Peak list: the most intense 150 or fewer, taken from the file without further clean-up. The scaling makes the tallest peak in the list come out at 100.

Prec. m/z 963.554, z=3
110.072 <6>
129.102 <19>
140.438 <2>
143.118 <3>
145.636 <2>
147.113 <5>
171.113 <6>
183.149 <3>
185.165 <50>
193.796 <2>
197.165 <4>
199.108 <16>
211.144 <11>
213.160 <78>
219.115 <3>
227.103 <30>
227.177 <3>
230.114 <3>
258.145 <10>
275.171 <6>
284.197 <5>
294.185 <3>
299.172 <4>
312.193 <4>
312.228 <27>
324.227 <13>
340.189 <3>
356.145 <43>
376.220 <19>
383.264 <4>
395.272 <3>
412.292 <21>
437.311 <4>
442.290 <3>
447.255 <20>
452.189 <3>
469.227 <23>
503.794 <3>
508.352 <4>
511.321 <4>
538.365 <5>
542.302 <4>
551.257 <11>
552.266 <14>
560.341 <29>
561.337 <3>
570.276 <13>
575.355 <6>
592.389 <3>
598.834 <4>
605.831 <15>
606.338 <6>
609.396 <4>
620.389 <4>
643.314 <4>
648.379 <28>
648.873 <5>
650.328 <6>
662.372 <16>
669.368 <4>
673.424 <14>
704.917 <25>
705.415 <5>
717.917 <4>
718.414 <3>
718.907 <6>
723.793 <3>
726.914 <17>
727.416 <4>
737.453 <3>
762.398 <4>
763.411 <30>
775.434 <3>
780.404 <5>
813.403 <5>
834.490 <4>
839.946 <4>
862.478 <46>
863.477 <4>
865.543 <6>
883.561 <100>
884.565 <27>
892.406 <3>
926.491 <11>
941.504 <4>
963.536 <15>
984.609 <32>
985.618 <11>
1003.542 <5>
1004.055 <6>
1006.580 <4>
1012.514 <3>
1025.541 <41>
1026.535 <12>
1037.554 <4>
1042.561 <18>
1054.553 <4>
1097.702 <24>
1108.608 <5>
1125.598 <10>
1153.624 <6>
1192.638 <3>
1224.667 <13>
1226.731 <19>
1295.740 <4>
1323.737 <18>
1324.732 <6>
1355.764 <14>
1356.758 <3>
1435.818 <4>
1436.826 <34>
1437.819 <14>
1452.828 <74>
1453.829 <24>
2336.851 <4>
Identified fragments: y1 +K = 147.11, y2 +Q = 275.17, y3 +T = 376.22, y4 +A = 447.26, y5 +L = 560.34, y6 +I = 673.42, y8 +PL = 883.56, y8++ = 442.29, y9 +T = 984.61, y10 +L = 1097.70, y11 +E = 1226.73, y12 +E = 1355.76, y13 +P = 1452.83, y13++ = 726.91, b2 +VL = 213.16, b3 +V = 312.23, b4 +A = 383.26, b5 +Q = 511.32, b6 +H = 648.38, b7 +D = 763.41, b8 +V = 862.48, b9 +Y = 1025.54, b10 +K = 1153.62, b11++ +G = 605.83, b12 +L = 1323.74, b12++ = 662.37, b13 +L = 1436.83, b13++ = 718.91, b18++ = 1003.54, b20++ +PL = 1108.61, y1-H2O = 129.10, y2-NH3 = 258.15, y8-H2O = 865.54, y13-NH3 = 1435.82, y13-H2O++ = 717.92, b11-H2O = 1192.64, a2 = 185.17, a6 = 620.39, a12 = 1295.74, int VA-CO = 143.12, int VA = 171.11, int LP-CO = 183.15, int TP = 199.11, int LP = 211.14, int PE = 227.10, int LL = 227.18, int TQ = 230.11, int LVA = 284.20, int VAQ = 299.17, int LTP = 312.19, int LLP = 324.23, int PEE = 356.15, int KGLL = 412.29, int PLIL = 437.31, int AQHD = 452.19, int LPEE = 469.23, int PLILA = 508.35, int PEELT = 570.28, int PLILAT = 609.40, imm. H = 110.07, y13-H2O++ 13C = 718.41, y13++ 13C = 727.42, b8 13C = 863.48, y8 13C = 884.57, y9 13C = 985.62, b12 13C = 1324.73, y12 13C = 1356.76, b13 13C = 1437.82, y13 13C = 1453.83
Potential peptides:
#1 VLVAQHDVYKGLLPEELTPLILATQK [99%]
PTMs: none
Monoisotopic mass: 2887.6423 Da
Explained intensity: 81%
Bonds covered: 23 of 25
From protein: Electron transfer flavoprotein subunit alpha, mitochondrial (ETFA, P13804)
Taxon: Homo sapiens
Observed mass: 2887.640 Da
Order taken from the database: V1-L2, P19-L20

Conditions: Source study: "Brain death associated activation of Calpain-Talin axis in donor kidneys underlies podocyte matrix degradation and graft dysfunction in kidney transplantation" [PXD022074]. Organism of origin: Homo sapiens. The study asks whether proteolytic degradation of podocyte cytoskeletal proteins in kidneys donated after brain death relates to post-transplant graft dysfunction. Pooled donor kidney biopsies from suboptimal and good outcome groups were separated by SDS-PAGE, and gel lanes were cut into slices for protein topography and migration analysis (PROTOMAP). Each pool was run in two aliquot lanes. The sample: run type: fraction series; material: kidney cortex biopsy, pooled; fraction: gel slice 17. Protease used: trypsin. Instrument | Q Exactive HF.